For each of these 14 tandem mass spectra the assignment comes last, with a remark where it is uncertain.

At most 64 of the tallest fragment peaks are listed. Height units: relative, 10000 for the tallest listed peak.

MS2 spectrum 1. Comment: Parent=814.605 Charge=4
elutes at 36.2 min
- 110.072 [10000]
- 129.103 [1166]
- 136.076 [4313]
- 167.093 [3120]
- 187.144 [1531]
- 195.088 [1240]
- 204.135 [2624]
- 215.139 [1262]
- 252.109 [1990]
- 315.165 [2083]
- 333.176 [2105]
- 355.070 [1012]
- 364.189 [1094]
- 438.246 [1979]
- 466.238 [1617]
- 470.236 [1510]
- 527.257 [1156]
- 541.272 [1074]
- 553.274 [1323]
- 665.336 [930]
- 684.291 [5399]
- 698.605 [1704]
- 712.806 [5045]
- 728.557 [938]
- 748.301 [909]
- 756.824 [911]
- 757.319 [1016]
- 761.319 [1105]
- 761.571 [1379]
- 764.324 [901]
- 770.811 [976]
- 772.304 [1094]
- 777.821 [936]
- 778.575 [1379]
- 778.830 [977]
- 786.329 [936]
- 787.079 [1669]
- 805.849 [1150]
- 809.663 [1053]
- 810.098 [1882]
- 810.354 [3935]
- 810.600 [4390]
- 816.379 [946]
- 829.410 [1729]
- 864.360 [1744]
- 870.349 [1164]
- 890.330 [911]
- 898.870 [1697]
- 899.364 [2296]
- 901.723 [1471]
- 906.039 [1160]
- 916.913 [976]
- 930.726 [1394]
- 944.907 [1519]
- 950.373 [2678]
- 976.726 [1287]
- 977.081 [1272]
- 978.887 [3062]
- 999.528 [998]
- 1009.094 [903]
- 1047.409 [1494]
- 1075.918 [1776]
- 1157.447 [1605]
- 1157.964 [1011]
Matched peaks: 110.072 = Imm-H, 684.291 = y11++, 810.600 = parent-NH3++++ isotope, 136.076 = Imm-Y, 810.354 = parent-NH3++++, 167.093 = y3++, 950.373 = y16++, 204.135 = y2, 333.176 = y3, 315.165 = y3-H2O, 252.109 = NH internal, 438.246 = a4, 810.098 = parent-H2O++++, 1075.918 = y18++, 829.410 = b7, 698.605 = y17+++, 466.238 = b4, 1157.447 = y19++, 187.144 = a2, 944.907 = b16++, 470.236 = y4, 1047.409 = y17++, 901.723 = y22+++, 930.726 = y23+++, 553.274 = b5, 215.139 = b2, 129.103 = y1-H2O, 870.349 = y15++, 761.319 = y13-H2O++, 364.189 = SLY internal, 541.272 = y5, 809.663 = y20+++, 786.329 = y26++++
Hits:
1. LTNHSLYLYGH(cam)C(cam)AEGDC(cam)REDEHAHEGK [low]
2. LTNHSLYLYGHC(cam)AEGDC(cam)REDEH(cam)AHEGK [very low]
Observed mass: 3254.391 Da

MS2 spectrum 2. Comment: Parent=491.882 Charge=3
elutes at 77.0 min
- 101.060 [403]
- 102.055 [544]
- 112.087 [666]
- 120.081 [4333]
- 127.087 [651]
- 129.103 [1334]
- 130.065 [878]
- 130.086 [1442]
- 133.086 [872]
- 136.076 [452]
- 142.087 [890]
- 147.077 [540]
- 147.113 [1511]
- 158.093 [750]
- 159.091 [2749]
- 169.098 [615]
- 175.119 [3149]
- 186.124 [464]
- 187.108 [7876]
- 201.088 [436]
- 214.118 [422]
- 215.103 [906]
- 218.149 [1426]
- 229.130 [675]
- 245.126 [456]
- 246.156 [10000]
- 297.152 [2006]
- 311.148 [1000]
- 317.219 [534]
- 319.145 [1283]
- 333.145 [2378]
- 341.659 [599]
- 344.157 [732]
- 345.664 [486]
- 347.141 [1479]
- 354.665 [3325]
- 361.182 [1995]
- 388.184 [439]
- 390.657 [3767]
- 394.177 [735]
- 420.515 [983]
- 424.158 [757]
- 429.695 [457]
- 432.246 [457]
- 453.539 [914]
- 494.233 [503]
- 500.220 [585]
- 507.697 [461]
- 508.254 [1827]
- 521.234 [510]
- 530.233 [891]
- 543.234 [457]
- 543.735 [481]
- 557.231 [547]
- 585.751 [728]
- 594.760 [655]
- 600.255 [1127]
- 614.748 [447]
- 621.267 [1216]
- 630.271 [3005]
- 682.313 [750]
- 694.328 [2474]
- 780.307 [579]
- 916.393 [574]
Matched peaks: no ion series assigned
Hits: no confident match
Observed mass: 1472.624 Da

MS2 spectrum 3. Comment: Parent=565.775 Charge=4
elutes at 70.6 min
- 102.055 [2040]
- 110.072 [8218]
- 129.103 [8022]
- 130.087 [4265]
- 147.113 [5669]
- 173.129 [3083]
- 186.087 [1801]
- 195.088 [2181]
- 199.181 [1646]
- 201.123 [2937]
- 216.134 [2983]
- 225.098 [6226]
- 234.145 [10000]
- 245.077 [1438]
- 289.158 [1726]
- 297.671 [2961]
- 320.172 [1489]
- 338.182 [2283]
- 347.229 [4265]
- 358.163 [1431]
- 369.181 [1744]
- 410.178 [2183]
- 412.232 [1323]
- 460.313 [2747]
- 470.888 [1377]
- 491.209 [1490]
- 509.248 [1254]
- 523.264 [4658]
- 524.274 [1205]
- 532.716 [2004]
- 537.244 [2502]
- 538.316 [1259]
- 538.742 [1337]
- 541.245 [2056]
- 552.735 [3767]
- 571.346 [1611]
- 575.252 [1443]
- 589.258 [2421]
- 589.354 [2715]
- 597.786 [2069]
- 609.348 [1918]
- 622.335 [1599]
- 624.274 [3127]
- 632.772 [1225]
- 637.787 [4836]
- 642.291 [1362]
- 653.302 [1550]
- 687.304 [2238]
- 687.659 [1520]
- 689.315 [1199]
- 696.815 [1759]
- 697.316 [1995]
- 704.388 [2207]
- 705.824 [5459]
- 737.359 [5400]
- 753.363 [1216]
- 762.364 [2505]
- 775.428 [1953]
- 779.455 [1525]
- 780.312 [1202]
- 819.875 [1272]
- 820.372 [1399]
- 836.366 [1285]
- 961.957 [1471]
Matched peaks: 234.145 = y2, 110.072 = Imm-H, 129.103 = y1-H2O, 225.098 = SH internal, 147.113 = y1, 705.824 = y13++, 737.359 = b7, 637.787 = b12++, 523.264 = b5, 130.087 = y1-NH3, 347.229 = y3, 552.735 = b10++, 173.129 = a2, 216.134 = y2-H2O, 201.123 = b2, 460.313 = y4, 589.354 = y5, 762.364 = y14++, 338.182 = b3, 704.388 = y6, 410.178 = SHGQ internal, 195.088 = HG internal, 102.055 = Imm-E, 697.316 = y13-NH3++, 775.428 = y7, 186.087 = GQ internal, 696.815 = y13-H2O++, 369.181 = b7++, 571.346 = y5-H2O, 622.335 = b6, 653.302 = y12-H2O++, 320.172 = b3-H2O, 961.957 = y18++, 245.077 = DE internal, 358.163 = DEL internal, 820.372 = y15++ isotope, 836.366 = b16++, 819.875 = y15++, 753.363 = y14-H2O++
Hits:
1. ISHGQVDLSELGPNADELLSK, carrying a calcium ion in place of two protons (+37.947 Da) at an undetermined site [fairly high]
Observed mass: 2259.071 Da

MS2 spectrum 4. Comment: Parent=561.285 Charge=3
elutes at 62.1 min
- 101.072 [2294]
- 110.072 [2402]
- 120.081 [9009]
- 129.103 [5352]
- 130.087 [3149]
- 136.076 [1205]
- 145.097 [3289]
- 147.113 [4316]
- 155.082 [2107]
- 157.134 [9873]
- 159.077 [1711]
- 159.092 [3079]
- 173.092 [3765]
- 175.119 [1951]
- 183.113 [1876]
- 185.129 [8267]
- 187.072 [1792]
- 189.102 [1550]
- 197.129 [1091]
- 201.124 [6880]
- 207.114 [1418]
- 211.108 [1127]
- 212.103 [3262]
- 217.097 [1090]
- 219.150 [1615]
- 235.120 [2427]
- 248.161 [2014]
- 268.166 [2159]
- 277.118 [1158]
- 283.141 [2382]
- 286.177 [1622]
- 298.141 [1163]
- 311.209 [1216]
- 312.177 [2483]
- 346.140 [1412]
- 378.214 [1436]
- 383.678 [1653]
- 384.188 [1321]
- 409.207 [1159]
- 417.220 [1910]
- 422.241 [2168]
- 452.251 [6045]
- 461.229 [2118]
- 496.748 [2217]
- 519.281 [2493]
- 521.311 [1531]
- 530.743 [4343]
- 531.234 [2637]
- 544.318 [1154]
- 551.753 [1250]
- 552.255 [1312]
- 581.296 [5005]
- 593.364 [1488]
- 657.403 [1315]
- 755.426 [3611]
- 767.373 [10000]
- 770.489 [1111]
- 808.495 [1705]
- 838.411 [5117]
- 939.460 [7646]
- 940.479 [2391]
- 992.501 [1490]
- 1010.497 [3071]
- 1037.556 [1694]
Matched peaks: 120.081 = Imm-F, 129.103 = y1-H2O, 147.113 = y1, 755.426 = y6, 130.087 = y1-NH3, 519.281 = y9++, 110.072 = Imm-H, 101.072 = Imm-Q, 422.241 = y3, 183.113 = a2, 1037.556 = y9, 521.311 = y4, 378.214 = y6++, 298.141 = b3, 211.108 = b2
Hits:
1. D(-h2o)ISFEAPNAPHVFQK [medium]
2. DISFE(-h2o)APNAPHVFQK [very low]
3. DIS(-h2o)FEAPNAPHVFQK [very low]
Observed mass: 1680.833 Da

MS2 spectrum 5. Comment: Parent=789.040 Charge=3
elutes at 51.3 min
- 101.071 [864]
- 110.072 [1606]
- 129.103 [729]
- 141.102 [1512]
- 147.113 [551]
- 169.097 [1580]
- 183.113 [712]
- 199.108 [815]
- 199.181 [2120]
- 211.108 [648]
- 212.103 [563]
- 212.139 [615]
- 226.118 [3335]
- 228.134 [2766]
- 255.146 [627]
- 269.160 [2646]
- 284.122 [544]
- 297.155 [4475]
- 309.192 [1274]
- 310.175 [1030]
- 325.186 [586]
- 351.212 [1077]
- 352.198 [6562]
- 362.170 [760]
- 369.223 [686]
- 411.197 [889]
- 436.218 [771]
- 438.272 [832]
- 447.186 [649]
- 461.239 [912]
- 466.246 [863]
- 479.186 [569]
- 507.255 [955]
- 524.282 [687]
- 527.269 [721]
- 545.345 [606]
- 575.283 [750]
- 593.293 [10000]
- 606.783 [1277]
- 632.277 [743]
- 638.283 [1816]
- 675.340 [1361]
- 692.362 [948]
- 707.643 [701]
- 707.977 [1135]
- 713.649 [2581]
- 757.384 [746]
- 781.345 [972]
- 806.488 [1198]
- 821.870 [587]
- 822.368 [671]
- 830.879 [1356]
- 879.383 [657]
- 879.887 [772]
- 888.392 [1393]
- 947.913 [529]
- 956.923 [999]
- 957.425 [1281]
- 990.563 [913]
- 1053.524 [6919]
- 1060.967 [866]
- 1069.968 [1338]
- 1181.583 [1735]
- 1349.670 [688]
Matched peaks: no ion series assigned
Hits: no confident match
Observed mass: 2364.098 Da

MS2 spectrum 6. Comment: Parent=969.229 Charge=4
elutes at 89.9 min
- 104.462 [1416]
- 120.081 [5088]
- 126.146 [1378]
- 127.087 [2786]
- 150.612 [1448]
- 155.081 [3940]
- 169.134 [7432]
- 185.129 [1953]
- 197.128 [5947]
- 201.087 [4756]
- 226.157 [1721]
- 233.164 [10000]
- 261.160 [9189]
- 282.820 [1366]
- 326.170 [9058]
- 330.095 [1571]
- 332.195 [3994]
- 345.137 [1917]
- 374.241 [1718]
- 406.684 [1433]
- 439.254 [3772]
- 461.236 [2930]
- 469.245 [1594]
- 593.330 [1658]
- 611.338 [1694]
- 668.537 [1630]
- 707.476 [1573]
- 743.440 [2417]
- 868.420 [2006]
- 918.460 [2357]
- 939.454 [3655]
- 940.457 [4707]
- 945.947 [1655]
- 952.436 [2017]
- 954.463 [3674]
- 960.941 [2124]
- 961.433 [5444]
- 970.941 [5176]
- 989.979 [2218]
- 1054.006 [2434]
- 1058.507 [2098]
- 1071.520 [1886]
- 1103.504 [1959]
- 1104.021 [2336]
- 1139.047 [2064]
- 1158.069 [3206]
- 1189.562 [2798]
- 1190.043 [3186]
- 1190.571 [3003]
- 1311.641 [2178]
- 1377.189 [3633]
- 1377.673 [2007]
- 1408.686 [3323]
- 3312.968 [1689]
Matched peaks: 233.164 = a2, 261.160 = b2, 326.170 = PVE internal, 120.081 = Imm-F, 332.195 = b3, 439.254 = PVEI internal, 939.454 = y26+++, 1408.686 = y26++, 461.236 = b4, 1189.562 = y22++, 1054.006 = y19++, 743.440 = y7, 1058.507 = b10, 1139.047 = y21++, 345.137 = TDQ internal, 374.241 = y3, 611.338 = PVEITA internal
Hits:
1. FLAETDQGPVPVEITAVEDDHVVVDGNHM(ox)LAGQNLK [very low]
Observed mass: 3872.887 Da

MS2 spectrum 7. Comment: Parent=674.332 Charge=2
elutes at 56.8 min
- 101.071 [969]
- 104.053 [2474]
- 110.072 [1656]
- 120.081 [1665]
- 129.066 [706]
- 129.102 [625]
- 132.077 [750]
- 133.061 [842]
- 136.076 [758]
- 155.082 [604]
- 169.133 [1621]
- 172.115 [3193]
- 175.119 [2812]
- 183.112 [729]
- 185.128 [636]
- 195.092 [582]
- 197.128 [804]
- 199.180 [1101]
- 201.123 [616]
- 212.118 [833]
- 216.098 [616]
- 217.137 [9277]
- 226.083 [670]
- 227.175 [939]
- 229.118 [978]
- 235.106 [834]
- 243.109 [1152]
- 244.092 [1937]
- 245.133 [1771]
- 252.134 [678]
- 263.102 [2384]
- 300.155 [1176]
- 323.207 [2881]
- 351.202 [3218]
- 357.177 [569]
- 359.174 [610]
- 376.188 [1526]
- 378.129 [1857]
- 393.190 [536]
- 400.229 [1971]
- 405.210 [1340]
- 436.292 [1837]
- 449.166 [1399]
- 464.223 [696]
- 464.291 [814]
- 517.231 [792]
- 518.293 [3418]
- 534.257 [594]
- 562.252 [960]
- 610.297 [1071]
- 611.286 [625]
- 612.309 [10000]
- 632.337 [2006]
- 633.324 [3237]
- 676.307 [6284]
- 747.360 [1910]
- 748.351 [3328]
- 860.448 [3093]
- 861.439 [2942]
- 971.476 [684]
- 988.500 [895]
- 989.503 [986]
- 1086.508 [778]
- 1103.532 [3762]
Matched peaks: 217.137 = a2, 1103.532 = y9, 518.293 = y4, 748.351 = y6, 633.324 = y5, 861.439 = y7, 175.119 = y1, 104.053 = Imm-M, 245.133 = b2, 405.210 = y3, 989.503 = y8, 101.071 = Imm-Q, 1086.508 = y9-NH3, 971.476 = y8-H2O, 359.174 = b3, 357.177 = QLD internal
Hits:
1. MLNQLDN(deam)LTER [medium]
2. MLN(deam)QLDNLTER [very low]
3. MLNQ(deam)LDNLTER [very low]
Observed mass: 1346.649 Da

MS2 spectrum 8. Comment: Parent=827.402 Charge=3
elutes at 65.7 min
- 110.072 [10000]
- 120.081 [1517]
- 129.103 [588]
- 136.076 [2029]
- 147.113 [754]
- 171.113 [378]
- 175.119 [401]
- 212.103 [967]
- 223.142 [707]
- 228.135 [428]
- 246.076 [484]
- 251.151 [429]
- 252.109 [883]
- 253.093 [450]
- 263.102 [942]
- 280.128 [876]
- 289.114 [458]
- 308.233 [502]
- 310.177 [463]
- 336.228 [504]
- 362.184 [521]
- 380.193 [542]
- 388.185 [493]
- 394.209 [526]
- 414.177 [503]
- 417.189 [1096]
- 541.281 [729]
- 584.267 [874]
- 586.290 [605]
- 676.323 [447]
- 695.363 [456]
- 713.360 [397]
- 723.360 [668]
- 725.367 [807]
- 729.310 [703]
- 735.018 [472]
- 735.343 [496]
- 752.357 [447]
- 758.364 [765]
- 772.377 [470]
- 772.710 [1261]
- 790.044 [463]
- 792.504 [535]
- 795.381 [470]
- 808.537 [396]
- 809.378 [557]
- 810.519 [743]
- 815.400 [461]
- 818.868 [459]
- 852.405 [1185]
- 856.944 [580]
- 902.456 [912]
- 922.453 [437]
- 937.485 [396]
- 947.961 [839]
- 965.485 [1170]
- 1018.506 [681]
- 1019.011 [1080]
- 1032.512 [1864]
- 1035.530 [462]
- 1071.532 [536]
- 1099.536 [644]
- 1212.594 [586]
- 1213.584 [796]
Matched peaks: 110.072 = Imm-H, 136.076 = Imm-Y, 1032.512 = b18++, 120.081 = Imm-F, 852.405 = b8, 965.485 = b9, 417.189 = y3, 212.103 = PN internal, 263.102 = y2-NH3, 902.456 = b16++, 252.109 = HN internal, 280.128 = y2, 947.961 = y15++, 758.364 = y12++, 723.360 = b7, 380.193 = HEI internal, 362.184 = b7++, 414.177 = FHE internal, 695.363 = a7, 228.135 = b3, 171.113 = b2
Hits:
1. LGGPNFHEIPINRPTC(cam)PYHNF [fairly high]
Chemical formula: C113H162N32O30S | Cleavages seen: 9 of 20 | Observed mass: 2479.184 Da | Specificity: one end was not made by the enzyme

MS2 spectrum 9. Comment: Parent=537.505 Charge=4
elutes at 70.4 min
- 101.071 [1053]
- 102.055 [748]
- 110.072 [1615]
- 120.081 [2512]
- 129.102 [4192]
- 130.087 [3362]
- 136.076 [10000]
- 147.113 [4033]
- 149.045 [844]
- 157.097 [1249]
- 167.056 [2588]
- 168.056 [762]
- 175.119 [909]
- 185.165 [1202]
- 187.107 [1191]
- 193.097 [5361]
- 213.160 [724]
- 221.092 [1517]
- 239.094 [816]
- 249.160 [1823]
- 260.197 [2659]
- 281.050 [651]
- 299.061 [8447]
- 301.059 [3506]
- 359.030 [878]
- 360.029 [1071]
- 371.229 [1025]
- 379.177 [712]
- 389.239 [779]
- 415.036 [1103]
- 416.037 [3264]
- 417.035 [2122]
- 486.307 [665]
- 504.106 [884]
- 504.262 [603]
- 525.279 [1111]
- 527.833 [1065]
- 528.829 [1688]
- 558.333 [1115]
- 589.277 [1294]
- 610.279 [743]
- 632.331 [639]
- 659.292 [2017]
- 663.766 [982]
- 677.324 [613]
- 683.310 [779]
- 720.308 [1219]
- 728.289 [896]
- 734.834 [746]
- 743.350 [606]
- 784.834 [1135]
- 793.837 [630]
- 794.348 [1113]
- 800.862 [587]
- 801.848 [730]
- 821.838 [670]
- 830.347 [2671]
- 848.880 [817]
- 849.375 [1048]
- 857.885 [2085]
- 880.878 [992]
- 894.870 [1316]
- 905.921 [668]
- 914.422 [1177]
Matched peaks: 136.076 = Imm-Y, 129.102 = a2, 147.113 = y1, 130.087 = y1-NH3, 260.197 = y2, 857.885 = y14++, 157.097 = b2, 914.422 = y15++, 101.071 = Imm-Q, 849.375 = y14-NH3++, 371.229 = y3-H2O, 848.880 = y14-H2O++, 389.239 = y3, 102.055 = Imm-E, 632.331 = y5, 504.262 = y4, 800.862 = y13++
Hits:
1. VGYINDQYVLNPTQDELK and a calcium ion in place of two protons (+37.947 Da), position not fixed by the fragments [fairly high]
Observed mass: 2145.991 Da

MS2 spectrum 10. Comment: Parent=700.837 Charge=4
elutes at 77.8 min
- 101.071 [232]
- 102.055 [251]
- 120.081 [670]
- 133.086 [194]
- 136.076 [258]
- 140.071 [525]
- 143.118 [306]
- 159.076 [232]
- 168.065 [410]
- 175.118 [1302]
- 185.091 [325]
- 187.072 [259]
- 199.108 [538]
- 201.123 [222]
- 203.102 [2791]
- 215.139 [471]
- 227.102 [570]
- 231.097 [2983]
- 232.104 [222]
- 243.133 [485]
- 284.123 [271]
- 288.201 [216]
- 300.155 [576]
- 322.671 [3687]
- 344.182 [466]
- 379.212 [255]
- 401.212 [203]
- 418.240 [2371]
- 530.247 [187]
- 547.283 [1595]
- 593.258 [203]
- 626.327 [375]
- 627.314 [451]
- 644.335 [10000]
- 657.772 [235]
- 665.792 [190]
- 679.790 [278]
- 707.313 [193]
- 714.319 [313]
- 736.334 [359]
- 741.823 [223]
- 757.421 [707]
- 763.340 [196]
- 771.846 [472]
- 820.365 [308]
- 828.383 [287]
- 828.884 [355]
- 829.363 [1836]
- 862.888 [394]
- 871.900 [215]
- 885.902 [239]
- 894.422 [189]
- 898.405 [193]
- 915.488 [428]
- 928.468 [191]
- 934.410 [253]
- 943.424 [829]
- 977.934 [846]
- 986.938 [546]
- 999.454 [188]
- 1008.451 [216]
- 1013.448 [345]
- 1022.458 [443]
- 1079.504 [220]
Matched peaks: 644.335 = y6, 322.671 = y6++, 231.097 = b2, 203.102 = a2, 418.240 = y4, 547.283 = y5, 175.118 = y1, 757.421 = y7, 120.081 = Imm-F, 300.155 = LEG internal, 227.102 = PE internal, 199.108 = PE-CO internal, 243.133 = EL internal, 215.139 = TL internal, 344.182 = b3, 627.314 = y6-NH3, 915.488 = y9, 626.327 = y6-H2O, 284.123 = PEG internal, 187.072 = EG internal, 379.212 = y7++, 102.055 = Imm-E, 159.076 = SA internal, 1079.504 = y20++, 401.212 = y4-NH3, 530.247 = b5
Hits:
1. TELEGIFNDSTLLADLDSALPEGSVR plus a calcium ion in place of two protons (+37.947 Da), site not determined [low]
Observed mass: 2799.319 Da

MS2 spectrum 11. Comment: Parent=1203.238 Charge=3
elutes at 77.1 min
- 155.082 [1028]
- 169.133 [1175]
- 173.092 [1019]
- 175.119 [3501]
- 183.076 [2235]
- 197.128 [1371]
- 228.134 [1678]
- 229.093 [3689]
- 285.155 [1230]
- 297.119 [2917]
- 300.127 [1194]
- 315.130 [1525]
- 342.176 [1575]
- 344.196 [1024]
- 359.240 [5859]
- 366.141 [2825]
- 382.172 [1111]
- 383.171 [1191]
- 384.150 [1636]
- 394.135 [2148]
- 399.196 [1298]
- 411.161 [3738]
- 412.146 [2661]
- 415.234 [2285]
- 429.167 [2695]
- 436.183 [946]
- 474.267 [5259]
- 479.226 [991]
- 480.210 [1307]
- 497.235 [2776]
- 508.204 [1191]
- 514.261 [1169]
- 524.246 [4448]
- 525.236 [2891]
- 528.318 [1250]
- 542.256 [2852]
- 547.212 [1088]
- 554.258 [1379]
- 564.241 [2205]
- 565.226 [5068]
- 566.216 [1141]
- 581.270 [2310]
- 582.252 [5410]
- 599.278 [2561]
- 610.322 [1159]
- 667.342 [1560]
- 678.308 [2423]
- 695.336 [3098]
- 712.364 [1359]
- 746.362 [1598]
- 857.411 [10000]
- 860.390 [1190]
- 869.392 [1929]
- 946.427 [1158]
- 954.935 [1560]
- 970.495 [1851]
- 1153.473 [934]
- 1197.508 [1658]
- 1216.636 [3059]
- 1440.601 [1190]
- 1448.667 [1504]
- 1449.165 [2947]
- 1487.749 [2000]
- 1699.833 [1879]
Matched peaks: 857.411 = y8, 359.240 = y3, 582.252 = b6-NH3, 474.267 = y4, 524.246 = b5-H2O, 411.161 = b4-H2O, 229.093 = NN internal, 175.119 = y1, 695.336 = b7-NH3, 1216.636 = y11, 1449.165 = y27++ isotope, 297.119 = b3-H2O, 542.256 = b5, 412.146 = b4-NH3, 599.278 = b6, 581.270 = b6-H2O, 415.234 = PVFA internal, 183.076 = b2-H2O, 1487.749 = y14, 1699.833 = y16, 970.495 = y9, 228.134 = NL internal, 384.150 = PGND internal, 342.176 = NNL internal, 315.130 = b3, 1448.667 = y27++, 197.128 = PV internal, 712.364 = b7, 399.196 = NNLG internal, 528.318 = PVFAI internal, 285.155 = NLG internal, 169.133 = PV-CO internal, 514.261 = a5, 155.082 = PG internal, 344.196 = PVF internal, 173.092 = a2
Hits:
1. EANNLGIPVFAIVDTNSDPDGVDFVIPGNDDAIR with a potassium ion in place of a proton (+37.956 Da); the site is not settled [low]
Observed mass: 3606.692 Da

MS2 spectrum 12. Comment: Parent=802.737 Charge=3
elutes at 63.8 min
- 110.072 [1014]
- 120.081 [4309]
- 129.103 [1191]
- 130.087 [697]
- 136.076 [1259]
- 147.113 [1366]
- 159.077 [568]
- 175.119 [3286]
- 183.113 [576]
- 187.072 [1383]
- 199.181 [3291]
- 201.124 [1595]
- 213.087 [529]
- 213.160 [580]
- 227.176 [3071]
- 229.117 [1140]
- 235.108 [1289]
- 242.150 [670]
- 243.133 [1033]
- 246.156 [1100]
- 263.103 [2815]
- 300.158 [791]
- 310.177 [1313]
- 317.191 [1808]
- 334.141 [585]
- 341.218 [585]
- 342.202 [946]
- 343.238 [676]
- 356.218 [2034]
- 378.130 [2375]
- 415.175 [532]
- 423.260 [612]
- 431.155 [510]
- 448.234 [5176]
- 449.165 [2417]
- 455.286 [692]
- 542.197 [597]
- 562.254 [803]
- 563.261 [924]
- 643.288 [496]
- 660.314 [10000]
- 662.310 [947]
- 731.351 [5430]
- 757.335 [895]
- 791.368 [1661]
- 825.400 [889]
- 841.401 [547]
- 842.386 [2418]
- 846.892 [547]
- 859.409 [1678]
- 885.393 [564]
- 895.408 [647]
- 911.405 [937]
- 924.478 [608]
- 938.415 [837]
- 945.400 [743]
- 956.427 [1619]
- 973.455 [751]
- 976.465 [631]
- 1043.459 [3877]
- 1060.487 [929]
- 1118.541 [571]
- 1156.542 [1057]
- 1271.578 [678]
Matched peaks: 199.181 = a2, 227.176 = b2, 356.218 = b3, 791.368 = y13++, 147.113 = y1, 310.177 = y2, 136.076 = Imm-Y, 129.103 = y1-H2O, 110.072 = Imm-H, 342.202 = LEV internal, 911.405 = y15-NH3++, 757.335 = PDNHH(cam)V internal, 825.400 = y7, 130.087 = y1-NH3, 455.286 = b4, 976.465 = y16++, 423.260 = y3, 924.478 = y8, 341.218 = VLQ internal, 1118.541 = y9, 846.892 = y14-H2O++
Hits:
1. ILEVLQEPDNHH(cam)VSAEDLYK [medium]
2. ILEVLQEPDNH(cam)HVSAEDLYK [very low]
Observed mass: 2405.189 Da

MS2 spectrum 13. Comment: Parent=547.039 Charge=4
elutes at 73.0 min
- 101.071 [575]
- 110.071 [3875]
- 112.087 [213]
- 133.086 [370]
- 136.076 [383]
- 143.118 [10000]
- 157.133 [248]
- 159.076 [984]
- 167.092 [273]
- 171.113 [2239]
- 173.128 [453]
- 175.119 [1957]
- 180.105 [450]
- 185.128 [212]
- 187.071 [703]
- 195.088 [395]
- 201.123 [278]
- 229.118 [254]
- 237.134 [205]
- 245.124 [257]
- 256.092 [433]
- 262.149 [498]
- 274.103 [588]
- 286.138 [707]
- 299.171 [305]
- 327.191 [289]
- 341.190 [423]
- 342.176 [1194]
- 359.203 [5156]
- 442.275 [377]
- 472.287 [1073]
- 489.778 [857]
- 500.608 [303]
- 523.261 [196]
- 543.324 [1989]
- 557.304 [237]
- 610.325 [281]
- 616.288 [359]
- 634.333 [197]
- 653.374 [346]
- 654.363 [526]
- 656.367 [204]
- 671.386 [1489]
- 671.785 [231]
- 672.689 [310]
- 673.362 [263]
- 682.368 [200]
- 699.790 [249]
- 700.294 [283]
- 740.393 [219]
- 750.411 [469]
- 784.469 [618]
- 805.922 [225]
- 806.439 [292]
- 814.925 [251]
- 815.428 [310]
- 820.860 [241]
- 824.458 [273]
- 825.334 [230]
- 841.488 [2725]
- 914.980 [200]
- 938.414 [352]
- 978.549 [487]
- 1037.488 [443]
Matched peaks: 143.118 = a2, 359.203 = y3, 110.071 = Imm-H, 841.488 = y8, 171.113 = b2, 543.324 = y5, 175.119 = y1, 671.386 = y6, 342.176 = y3-NH3, 472.287 = y4, 159.076 = AS internal, 489.778 = y9++, 286.138 = b3, 187.071 = DA internal, 784.469 = y7, 274.103 = DAS internal, 101.071 = Imm-Q, 654.363 = y6-NH3, 262.149 = y2, 978.549 = y9, 750.411 = y13++, 173.128 = SI-CO internal, 180.105 = y3++, 256.092 = DAS-H2O internal, 341.190 = y3-H2O, 195.088 = HG internal, 653.374 = y12++, 815.428 = y14++ isotope, 299.171 = GLQ internal, 500.608 = y13+++, 327.191 = y6-H2O++, 610.325 = y16+++, 201.123 = SI internal, 167.092 = HG-CO internal, 824.458 = y8-NH3, 245.124 = y2-NH3, 229.118 = LD internal, 814.925 = y14++, 157.133 = AL-CO internal, 805.922 = y14-H2O++, 112.087 = Imm-R-NH3, 185.128 = AL internal, 237.134 = VH internal, 914.980 = y16++
Hits:
1. GLDASIEH(cam)DIVHGLQALPSR [low]
2. GLDASIEHD(cam)IVHGLQALPSR [very low]
Observed mass: 2184.127 Da

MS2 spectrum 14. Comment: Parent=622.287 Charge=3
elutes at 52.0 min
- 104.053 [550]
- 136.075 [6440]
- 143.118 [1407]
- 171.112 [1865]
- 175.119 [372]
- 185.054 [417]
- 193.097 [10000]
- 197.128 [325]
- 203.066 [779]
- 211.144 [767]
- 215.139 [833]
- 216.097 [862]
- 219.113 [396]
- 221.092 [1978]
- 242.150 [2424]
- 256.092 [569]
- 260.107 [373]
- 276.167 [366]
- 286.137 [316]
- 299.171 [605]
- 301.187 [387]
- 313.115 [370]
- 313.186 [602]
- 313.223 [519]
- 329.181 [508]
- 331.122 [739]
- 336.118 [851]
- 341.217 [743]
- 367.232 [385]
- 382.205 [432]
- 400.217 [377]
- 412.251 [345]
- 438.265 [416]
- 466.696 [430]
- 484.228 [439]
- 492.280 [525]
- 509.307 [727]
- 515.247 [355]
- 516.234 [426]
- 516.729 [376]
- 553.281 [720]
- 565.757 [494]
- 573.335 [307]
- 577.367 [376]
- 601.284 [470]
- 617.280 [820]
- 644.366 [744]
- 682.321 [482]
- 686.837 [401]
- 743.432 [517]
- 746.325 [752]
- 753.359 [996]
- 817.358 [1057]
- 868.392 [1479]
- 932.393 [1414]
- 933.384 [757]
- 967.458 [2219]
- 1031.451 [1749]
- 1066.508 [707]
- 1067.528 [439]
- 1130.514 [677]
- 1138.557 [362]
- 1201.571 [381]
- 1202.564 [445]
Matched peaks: 193.097 = a2, 136.075 = Imm-Y, 242.150 = AGL internal, 967.458 = y9-CH4SO, 221.092 = b2, 171.112 = GL internal, 1031.451 = y9, 868.392 = y8-CH4SO, 932.393 = y8, 143.118 = GL-CO internal, 817.358 = y7, 753.359 = y7-CH4SO, 216.097 = SAG internal, 336.118 = b3, 617.280 = y5, 203.066 = DS internal, 746.325 = y6, 341.217 = GLAV internal, 331.122 = DSAG internal, 553.281 = y5-CH4SO, 1130.514 = y10, 313.186 = AGLA internal, 104.053 = Imm-M, 329.181 = SAGL internal, 565.757 = y10++, 682.321 = y6-CH4SO, 601.284 = y11++, 1202.564 = y11 isotope, 484.228 = y9-CH4SO++, 466.696 = y8++, 516.234 = y9++, 185.054 = DS-H2O internal, 1201.571 = y11, 175.119 = y1, 276.167 = y2, 286.137 = VDA internal
Hits:
1. GYDSAGLAVVDAEGHM(ox)TR [medium]
Observed mass: 1863.839 Da

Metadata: The proteins were cleaved with trypsin. Recorded with HCD fragmentation (instrument: Q Exactive HF).